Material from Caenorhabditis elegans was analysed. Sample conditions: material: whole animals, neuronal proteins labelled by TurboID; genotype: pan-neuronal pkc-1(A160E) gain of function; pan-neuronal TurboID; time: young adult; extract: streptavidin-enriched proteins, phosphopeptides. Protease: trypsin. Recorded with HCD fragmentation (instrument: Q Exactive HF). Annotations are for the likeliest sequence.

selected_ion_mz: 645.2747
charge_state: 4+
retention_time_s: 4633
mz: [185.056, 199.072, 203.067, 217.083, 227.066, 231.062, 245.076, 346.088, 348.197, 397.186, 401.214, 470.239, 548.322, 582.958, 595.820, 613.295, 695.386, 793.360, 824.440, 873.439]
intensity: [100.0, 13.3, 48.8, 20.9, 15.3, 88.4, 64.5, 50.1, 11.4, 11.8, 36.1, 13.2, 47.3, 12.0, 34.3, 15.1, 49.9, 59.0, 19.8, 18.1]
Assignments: {"y(3)": 401.21, "y(6)": 793.36, "y(6)++": 397.19, "y(14)++": 873.44, "b(2)": 231.06, "b(3)": 346.09, "y(4)-H3PO4": 470.24, "y(6)-H3PO4": 695.39, "y(6)-H3PO4++": 348.20, "y(14)-H3PO4++": 824.44, "a(2)": 203.07, "internal DE-CO": 217.08, "internal DE-H2O": 227.07, "internal DE": 245.08}
Best hit: DDDEDENPDEQEKLLPKS[Phospho]PER
Posterior probability: 90%
Chemical formula: C102H161N28O48P | Calculated mass: 2577.0756 Da | Precursor error: -2.3 ppm | Explained intensity: 70% | Protein match: AO13 ankyrin (unc-44, Q17343) | Organism: Caenorhabditis elegans | Measured neutral mass: 2577.070 Da